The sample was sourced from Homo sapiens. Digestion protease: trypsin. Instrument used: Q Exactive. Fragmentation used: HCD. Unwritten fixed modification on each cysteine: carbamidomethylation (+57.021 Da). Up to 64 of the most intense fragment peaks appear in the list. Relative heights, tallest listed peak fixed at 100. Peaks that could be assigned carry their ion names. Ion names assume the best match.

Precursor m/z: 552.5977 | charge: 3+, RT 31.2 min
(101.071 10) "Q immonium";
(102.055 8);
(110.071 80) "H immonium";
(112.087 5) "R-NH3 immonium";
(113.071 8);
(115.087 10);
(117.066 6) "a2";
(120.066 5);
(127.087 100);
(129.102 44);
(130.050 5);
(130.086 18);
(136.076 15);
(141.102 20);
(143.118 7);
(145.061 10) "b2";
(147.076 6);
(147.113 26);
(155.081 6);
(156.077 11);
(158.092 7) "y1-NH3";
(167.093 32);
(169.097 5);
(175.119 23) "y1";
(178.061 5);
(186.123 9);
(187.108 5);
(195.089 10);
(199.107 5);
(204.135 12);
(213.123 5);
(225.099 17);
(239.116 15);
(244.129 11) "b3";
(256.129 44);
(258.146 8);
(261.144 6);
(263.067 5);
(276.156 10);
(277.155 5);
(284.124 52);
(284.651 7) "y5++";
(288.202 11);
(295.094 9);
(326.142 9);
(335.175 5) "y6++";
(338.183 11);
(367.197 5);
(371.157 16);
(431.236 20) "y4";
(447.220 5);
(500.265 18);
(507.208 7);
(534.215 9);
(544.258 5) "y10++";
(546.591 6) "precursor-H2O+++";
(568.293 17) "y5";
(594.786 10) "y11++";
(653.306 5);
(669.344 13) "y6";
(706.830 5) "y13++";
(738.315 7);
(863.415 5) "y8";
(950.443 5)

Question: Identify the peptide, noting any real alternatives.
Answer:
#1 SGVSHTHSGHTHGQAR (very high)

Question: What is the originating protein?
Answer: Filaggrin-2 (FLG2, Q5D862), residues 1738 to 1753.

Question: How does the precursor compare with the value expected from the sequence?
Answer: Theoretical m/z = 552.5964, thus error = +2.4 ppm.